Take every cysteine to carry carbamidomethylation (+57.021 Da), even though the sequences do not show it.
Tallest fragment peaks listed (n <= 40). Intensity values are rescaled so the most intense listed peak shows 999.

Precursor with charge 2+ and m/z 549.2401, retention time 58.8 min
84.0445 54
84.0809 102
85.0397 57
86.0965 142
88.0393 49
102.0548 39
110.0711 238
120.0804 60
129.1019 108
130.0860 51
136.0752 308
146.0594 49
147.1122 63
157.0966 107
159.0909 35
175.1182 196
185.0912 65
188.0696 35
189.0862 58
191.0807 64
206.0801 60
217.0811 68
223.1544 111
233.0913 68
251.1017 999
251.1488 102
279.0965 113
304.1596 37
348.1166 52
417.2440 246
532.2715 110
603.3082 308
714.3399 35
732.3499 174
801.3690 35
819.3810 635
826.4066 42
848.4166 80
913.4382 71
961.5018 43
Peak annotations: 175.1182 [y1], 304.1596 [y2], 417.2440 [y3], 532.2715 [y4], 603.3082 [y5], 732.3499 [y6], 819.3810 [y7], 279.0965 [b2], 714.3399 [y6-H2O], 801.3690 [y7-H2O], 348.1166 [b3-H2O], 88.0393 [a1], 251.1017 [a2], 189.0862 [int(SE-CO)], 217.0811 [int(SE)], 84.0445 [imm E-H2O], 86.0965 [imm L/I], 102.0548 [imm E], 136.0752 [imm Y]
Peptide matches:
1) DYSEADLER: 0.99
Modifications: none
Calculated mass: 1096.4673 Da
Bond coverage: 7 of 8
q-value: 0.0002

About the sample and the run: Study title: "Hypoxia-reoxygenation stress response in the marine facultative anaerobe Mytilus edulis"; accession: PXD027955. Species: Mytilus edulis. Digestive gland mitochondria; Pro-Q Diamond phosphoprotein enrichment; short SDS-PAGE, in-gel reduction, alkylation, trypsin digestion, StageTip cleanup; nano-LC reversed phase ESI-MS/MS on Q Exactive Plus, label-free. Experimental condition: material: digestive gland mitochondria; extract: phosphoprotein enrichment; treatment: hypoxia-reoxygenation (10 min anoxia, 15 min reoxygenation). Cleavage enzyme: trypsin.